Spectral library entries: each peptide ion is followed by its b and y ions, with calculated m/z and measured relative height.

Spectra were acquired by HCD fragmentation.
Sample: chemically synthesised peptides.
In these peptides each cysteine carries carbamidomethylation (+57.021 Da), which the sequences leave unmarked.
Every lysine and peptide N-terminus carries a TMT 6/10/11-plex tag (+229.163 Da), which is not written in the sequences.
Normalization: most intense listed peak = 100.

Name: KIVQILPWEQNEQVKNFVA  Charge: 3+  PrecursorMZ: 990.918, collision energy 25
400.294 (2%) (b3++); 464.323 (5%) (b4++); 520.865 (21%) (b5++); 577.407 (100%) (b6++); 625.934 (5%) (b7++);
703.385 (2%) (y10++); 718.973 (7%) (b8++); 783.495 (16%) (b9++); 799.581 (1%) (b3); 807.493 (13%) (y5);
847.524 (11%) (b10++); 904.545 (7%) (b11++); 906.561 (6%) (y6); 909.473 (29%) (y13++); 927.639 (2%) (b4);
966.015 (4%) (y14++); 969.067 (11%) (b12++); 1033.096 (7%) (b13++); 1034.620 (6%) (y7); 1040.723 (6%) (b5);
1082.630 (10%) (b14++); 1153.807 (25%) (b6); 1163.662 (3%) (y8); 1261.259 (3%) (b15++); 1277.705 (4%) (y9);
1318.281 (1%) (b16++); 1405.764 (3%) (y10); 1534.806 (2%) (y11); 1817.938 (3%) (y13)

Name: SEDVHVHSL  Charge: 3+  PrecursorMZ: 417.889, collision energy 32
110.071 (67%) (H immonium); 132.102 (12%) (y1); 219.134 (15%) (y2); 296.664 (16%) (y5++); 317.202 (4%) (b1);
346.198 (12%) (y6++); 356.193 (15%) (y3); 399.203 (38%) (b5++); 446.245 (13%) (b2); 448.737 (7%) (b6++);
455.261 (6%) (y4); 517.267 (10%) (b7++); 560.783 (7%) (b8++); 561.272 (100%) (b3); 592.320 (6%) (y5);
660.340 (29%) (b4); 797.399 (22%) (b5); 896.468 (14%) (b6)

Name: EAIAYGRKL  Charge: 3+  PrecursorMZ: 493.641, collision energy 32
132.102 (5%) (y1); 323.234 (4%) (y3++); 351.745 (6%) (y4++); 359.213 (31%) (b1); 430.250 (43%) (b2);
433.276 (6%) (y5++); 468.795 (10%) (y6++); 489.360 (53%) (y2); 495.782 (30%) (b7++); 525.337 (12%) (y7++);
543.334 (68%) (b3); 560.856 (49%) (y8++); 614.371 (100%) (b4); 702.482 (4%) (y4); 777.434 (11%) (b5);
834.456 (5%) (b6)

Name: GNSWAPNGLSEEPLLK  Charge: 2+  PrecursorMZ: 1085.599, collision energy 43
287.192 (25%) (b1); 376.276 (89%) (y1); 401.235 (48%) (b2); 488.267 (100%) (b3); 489.360 (43%) (y2);
602.444 (7%) (y3); 674.346 (73%) (b4); 699.497 (60%) (y4); 745.383 (50%) (b5); 828.539 (5%) (y5);
956.479 (4%) (b7); 1013.500 (5%) (b8); 1044.614 (4%) (y7); 1126.584 (2%) (b9); 1213.616 (1%) (b10);
1214.719 (2%) (y9); 1342.659 (1%) (b11); 1425.815 (2%) (y11)

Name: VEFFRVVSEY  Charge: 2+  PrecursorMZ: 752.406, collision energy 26
182.081 (1%) (y1); 329.239 (1%) (b1); 398.156 (1%) (y3); 454.763 (1%) (b5++); 458.281 (1%) (b2);
504.297 (1%) (b6++); 553.832 (1%) (b7++); 597.348 (1%) (b8++); 605.350 (1%) (b3); 661.869 (1%) (b9++);
752.394 (100%) (y6); 899.462 (1%) (y7); 1046.531 (1%) (y8); 1175.573 (1%) (y9); 1322.731 (1%) (b9)

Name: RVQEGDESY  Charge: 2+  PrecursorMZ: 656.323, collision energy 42
182.081 (39%) (y1); 269.113 (13%) (y2); 371.724 (10%) (b4++); 386.271 (7%) (b1); 400.235 (10%) (b5++);
457.748 (100%) (b6++); 485.340 (10%) (b2); 522.270 (19%) (b7++); 565.786 (6%) (b8++); 742.441 (7%) (b4);
914.489 (38%) (b6); 1043.532 (7%) (b7)

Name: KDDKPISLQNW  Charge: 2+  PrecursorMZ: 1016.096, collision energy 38
205.097 (6%) (y1); 319.140 (6%) (y2); 447.199 (2%) (y3); 587.428 (15%) (b1); 636.400 (14%) (b5++);
692.942 (32%) (b6++); 702.455 (39%) (b2); 736.458 (33%) (b7++); 793.000 (21%) (b8++); 817.482 (100%) (b3);
857.029 (28%) (b9++); 914.051 (25%) (b10++); 1174.740 (8%) (b4); 1214.709 (13%) (y8); 1271.793 (3%) (b5);
1329.736 (3%) (y9); 1384.877 (3%) (b6)

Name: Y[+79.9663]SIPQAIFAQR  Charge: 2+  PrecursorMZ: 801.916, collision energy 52
175.119 (85%) (y1); 303.178 (12%) (y2); 374.215 (15%) (y3); 473.200 (100%) (b1); 521.283 (10%) (y4);
560.232 (99%) (b2); 634.367 (5%) (y5); 673.316 (95%) (b3); 705.404 (5%) (y6); 770.369 (2%) (b4);
833.463 (1%) (y7); 898.427 (13%) (b5); 930.516 (8%) (y8); 969.464 (4%) (b6)

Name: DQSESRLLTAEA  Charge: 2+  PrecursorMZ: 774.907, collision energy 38
219.098 (11%) (y2); 290.135 (3%) (y3); 345.197 (100%) (b1); 391.182 (1%) (y4); 466.735 (45%) (b6++);
473.256 (33%) (b2); 523.277 (9%) (b7++); 560.288 (37%) (b3); 579.819 (9%) (b8++); 617.350 (2%) (y6);
630.343 (13%) (b9++); 665.862 (10%) (b10++); 689.330 (66%) (b4); 730.383 (16%) (b11++); 773.452 (4%) (y7);
776.362 (19%) (b5); 860.484 (28%) (y8); 989.526 (3%) (y9); 1076.558 (6%) (y10); 1158.632 (2%) (b8);
1204.617 (24%) (y11)

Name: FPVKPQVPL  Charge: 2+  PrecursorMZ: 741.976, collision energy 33
229.155 (13%) (y2); 328.223 (2%) (y3); 377.239 (29%) (b1); 465.812 (12%) (b4++); 553.334 (3%) (y5);
553.860 (2%) (y8++); 573.360 (2%) (b3); 578.368 (36%) (b6++); 627.902 (100%) (b7++); 676.429 (2%) (b8++);
910.592 (2%) (y6); 930.618 (5%) (b4); 1106.714 (14%) (y8); 1155.729 (2%) (b6); 1254.797 (5%) (b7)

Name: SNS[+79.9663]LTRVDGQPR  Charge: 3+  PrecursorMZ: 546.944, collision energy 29
175.119 (22%) (y1); 272.172 (21%) (y2); 400.230 (8%) (y3); 414.228 (18%) (y7++); 457.252 (65%) (y4);
464.752 (26%) (y8++); 484.742 (16%) (b6++); 521.294 (100%) (y9++); 572.279 (32%) (y5); 591.789 (26%) (b8++);
671.347 (32%) (y6); 684.330 (27%) (b10++)

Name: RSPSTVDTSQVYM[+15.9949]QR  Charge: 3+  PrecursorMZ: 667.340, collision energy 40
175.119 (20%) (y1); 193.639 (7%) (b1++); 237.155 (4%) (b2++); 303.178 (9%) (y2); 307.142 (1%) (y4++);
329.198 (6%) (b4++); 379.722 (15%) (b5++); 386.271 (5%) (b1); 429.256 (7%) (b6++); 450.213 (5%) (y3);
473.303 (2%) (b2); 486.769 (100%) (b7++); 537.293 (13%) (b8++); 580.809 (13%) (b9++); 613.276 (9%) (y4);
644.838 (36%) (b10++); 657.388 (2%) (b4); 694.373 (12%) (b11++); 712.345 (7%) (y5); 758.436 (8%) (b5);
775.904 (2%) (b12++); 857.504 (3%) (b6); 927.435 (4%) (y7); 972.531 (16%) (b7); 1028.483 (3%) (y8);
1073.579 (2%) (b8); 1160.611 (5%) (b9); 1288.669 (5%) (b10)

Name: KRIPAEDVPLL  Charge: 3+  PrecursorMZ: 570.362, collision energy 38
132.102 (6%) (y1); 245.186 (3%) (y2); 342.239 (7%) (y3); 428.810 (1%) (b3++); 577.377 (3%) (b6++);
634.890 (100%) (b7++); 684.424 (25%) (b8++); 732.951 (4%) (b9++); 789.493 (3%) (b10++)